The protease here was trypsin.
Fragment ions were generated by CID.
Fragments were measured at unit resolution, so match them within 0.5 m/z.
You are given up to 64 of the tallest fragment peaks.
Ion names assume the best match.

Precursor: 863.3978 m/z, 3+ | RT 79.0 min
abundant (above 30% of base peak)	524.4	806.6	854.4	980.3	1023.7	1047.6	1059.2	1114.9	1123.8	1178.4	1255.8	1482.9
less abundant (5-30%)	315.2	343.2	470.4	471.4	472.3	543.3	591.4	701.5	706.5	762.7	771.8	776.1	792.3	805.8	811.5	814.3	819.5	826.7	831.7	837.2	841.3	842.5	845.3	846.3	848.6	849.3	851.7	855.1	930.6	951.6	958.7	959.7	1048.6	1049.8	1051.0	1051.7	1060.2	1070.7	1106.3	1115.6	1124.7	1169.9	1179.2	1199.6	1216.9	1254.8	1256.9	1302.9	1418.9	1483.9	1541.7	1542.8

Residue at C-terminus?
Residue: lysine (K).

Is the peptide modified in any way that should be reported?
Yes. On the peptide: carbamidomethylation on the N-terminus.

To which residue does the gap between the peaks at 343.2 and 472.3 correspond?
Measured gap 129.1 versus residue mass 129.0: a match to glutamate (E).

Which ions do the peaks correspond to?
591.4 y5; 819.5 y7; 1047.6 y9; 524.4 y9++; 826.7 y14++; 951.6 y16++; 980.3 y17++; 1023.7 y18++; 1059.2 y19++; 1123.8 y20++; 1216.9 y21++; 343.2 b2; 472.3 b3; 543.3 b4; 1051.7 b9; 1541.7 b13; 771.8 b13++; 1178.4 b20++; 315.2 a2; 706.5 y6 or y19+++; 1048.6 y9 M+1; 1542.8 b13 M+1

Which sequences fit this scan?
(cam)-VWEASGHLNNFNDPMIDNKDSK
ID confidence: fairly high, 85%
Runners-up: something unlisted - very low, 15%

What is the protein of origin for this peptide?
Glycine--tRNA ligase (glyQS, A6QHA8), residues 73 to 94.

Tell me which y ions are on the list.
y5, y7, y9, y14, y16, y17, y18, y19, y20 and y21.